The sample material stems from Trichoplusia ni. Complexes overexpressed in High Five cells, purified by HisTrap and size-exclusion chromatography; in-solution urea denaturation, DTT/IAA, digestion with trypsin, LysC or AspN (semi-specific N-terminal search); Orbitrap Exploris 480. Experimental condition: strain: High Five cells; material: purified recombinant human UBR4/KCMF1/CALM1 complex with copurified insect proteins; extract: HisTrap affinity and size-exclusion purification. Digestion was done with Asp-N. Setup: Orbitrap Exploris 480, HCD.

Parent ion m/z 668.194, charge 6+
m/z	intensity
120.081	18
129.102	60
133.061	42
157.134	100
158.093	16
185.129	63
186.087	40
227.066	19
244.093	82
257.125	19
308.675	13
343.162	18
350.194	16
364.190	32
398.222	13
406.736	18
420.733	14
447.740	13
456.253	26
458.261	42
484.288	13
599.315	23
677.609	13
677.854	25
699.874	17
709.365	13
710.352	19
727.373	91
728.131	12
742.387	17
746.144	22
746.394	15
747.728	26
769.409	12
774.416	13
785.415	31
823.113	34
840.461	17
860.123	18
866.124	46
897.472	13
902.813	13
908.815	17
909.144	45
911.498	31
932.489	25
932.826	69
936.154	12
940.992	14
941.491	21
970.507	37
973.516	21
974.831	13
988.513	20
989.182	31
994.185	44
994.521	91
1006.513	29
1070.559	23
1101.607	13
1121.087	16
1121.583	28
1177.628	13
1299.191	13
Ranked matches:
#1 DQVKQQIAIANAQELLTKMSEKC(+57.02)FKKC(+57.02)INKPGTAL [almost certain]
Modifications: carbamidomethylation on C23 and carbamidomethylation on C27
Matched intensity: 71%
Backbone bonds with an ion: 21 of 34
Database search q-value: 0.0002
Protein: Mitochondrial import inner membrane translocase subunit (LOC113493127, A0A7E5VEL7)
Residues: 19-53
Protein's organism: Trichoplusia ni
Measured neutral mass: 4003.120 Da
Order not shown by the fragments: D1-Q2, K4-Q5, E21-K25, C27-K30, P31-L35
Annotated peaks:
Imm-F 120.081
AN-CO internal 158.093
y2-H2O 185.129
AN internal 186.087
b2-NH3 227.066
b2 244.093
QQ internal 257.125
b3 343.162
b6²⁺ 364.190
b7²⁺ 420.733
b8-NH3²⁺ 447.740
b8²⁺ 456.253
y5 458.261
QVKQ internal 484.288
b5 599.315
b6-H2O 709.365
b6-NH3 710.352
b6 727.373
y19³⁺ 747.728
b14²⁺ 769.409
y20³⁺ 785.415
y21³⁺ 823.113
b7 840.461
y22³⁺ 866.124
y15²⁺ 897.472
y23³⁺ 908.815
y23³⁺ isotope 909.144
b8 911.498
y24³⁺ 932.489
y24³⁺ isotope 932.826
y16²⁺ 940.992
y16²⁺ isotope 941.491
y25³⁺ 970.507
y9 973.516
y26³⁺ 994.185
y26³⁺ isotope 994.521
y17²⁺ 1006.513
y18²⁺ 1070.559
y10 1101.607
y19²⁺ 1121.087
y19²⁺ isotope 1121.583
y20²⁺ 1177.628